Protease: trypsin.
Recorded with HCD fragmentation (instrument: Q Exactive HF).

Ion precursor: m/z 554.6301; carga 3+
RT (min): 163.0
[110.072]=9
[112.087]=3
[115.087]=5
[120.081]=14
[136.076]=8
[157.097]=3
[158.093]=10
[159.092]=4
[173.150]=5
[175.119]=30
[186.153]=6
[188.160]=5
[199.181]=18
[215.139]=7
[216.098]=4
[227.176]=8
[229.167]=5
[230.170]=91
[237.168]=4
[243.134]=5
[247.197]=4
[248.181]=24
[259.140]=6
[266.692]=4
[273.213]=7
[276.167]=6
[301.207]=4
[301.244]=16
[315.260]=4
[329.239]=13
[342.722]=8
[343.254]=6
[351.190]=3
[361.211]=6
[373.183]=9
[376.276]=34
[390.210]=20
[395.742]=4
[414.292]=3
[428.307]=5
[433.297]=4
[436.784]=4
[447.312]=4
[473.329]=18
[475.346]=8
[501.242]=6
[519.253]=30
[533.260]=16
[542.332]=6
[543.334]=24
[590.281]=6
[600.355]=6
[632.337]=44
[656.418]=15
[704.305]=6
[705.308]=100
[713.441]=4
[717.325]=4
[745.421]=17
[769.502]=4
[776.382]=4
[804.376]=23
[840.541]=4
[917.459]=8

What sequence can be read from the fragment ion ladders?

The precursor, m/z 554.6301 with charge state 3+, has neutral mass 1660.868 Da.

y ladder, read from the C-terminal end, beginning with water plus a proton (19.018):
y1 175.119: +156.101 = R
y2 276.167: +101.048 = T
y3 390.210: +114.043 = N
y4 519.253: +129.043 = E
y5 632.337: +113.084 = L/I
y6 745.421: +113.084 = L/I
Whole peptide (MH+) minus the last y ion: 916.45 = an unresolved gap

b-ion series, N-terminus onward, starting at 1.007 (a proton):
b1 361.211: +360.204 = M with the terminal +229.16
b3 533.260: +172.049 = possibly D + G
b4 590.281: +57.021 = G
b5 705.308: +115.027 = D
b6 804.376: +99.068 = V
b7 917.459: +113.083 = L/I

Result: (+229.16)-M[172.049]GDVLLLENTR, incomplete where a mass is shown. Mass does not tell L from I, so L stands for either.

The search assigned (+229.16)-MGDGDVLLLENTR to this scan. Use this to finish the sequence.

Gap 172.049 -> GD (172.048)
Calculated mass 1660.866 Da; observed 1660.868 Da.

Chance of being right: 99%
Identified fragments: 112.087 (imm(R-NH3)), 158.093 (y1-NH3), 175.119 (y1), 199.181 (int(LL-CO)), 215.139 (int(LE-CO)), 216.098 (int(NT)), 227.176 (int(LL)), 230.170 (intact tag), 243.134 (int(LE)), 259.140 (y2-NH3), 276.167 (y2), 361.211 (b1), 373.183 (y3-NH3), 390.210 (y3), 501.242 (y4-H2O), 519.253 (y4), 533.260 (b3), 590.281 (b4), 632.337 (y5), 705.308 (b5), 745.421 (y6), 776.382 (a6), 804.376 (b6), 917.459 (b7)